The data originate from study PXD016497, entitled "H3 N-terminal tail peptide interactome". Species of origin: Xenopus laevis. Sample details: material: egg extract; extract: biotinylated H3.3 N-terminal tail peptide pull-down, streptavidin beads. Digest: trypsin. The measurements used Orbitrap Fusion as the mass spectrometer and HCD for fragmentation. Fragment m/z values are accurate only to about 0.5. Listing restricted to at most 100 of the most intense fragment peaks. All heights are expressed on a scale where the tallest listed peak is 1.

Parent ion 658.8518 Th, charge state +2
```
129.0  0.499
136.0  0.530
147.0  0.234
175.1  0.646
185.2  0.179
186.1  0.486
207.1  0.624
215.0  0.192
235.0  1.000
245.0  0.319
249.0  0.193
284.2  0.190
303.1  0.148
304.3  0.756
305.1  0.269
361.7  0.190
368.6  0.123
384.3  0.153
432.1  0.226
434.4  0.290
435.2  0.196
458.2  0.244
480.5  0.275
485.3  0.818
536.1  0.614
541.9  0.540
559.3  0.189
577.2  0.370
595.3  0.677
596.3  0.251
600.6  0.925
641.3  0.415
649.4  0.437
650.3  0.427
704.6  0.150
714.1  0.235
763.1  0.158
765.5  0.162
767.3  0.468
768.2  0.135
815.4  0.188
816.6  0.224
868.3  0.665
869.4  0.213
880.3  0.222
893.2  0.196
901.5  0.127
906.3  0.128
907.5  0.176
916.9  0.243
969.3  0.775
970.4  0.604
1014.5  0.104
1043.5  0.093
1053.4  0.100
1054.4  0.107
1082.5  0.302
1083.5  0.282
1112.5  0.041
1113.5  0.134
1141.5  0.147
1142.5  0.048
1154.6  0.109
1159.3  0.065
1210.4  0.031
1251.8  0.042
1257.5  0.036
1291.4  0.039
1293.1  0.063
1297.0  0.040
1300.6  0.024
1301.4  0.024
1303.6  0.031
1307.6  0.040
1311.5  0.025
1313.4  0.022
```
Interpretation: YALTTGDHGIIR
ID confidence: confident, 99%
Theoretical neutral mass: 1315.6884 Da; Precursor mass error: +0.5 ppm; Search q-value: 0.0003; Observed mass: 1315.689 Da; Stretches of unproven order: Y1-A2, G6-D7, G9-I11
Assignments:
175.1	y1
458.2	y4
595.3	y5
767.3	y7
868.3	y8
969.3	y9
485.3	y9 2+
1082.5	y10
541.9	y10 2+
235.0	b2
207.1	a2
384.3	y7 2+ or y3-NH3
577.2	y11 2+ or y5-H2O
649.4	precursor-H2O 2+
596.3	y5 iso1
768.2	y7 iso1
869.4	y8 iso1
970.4	y9 iso1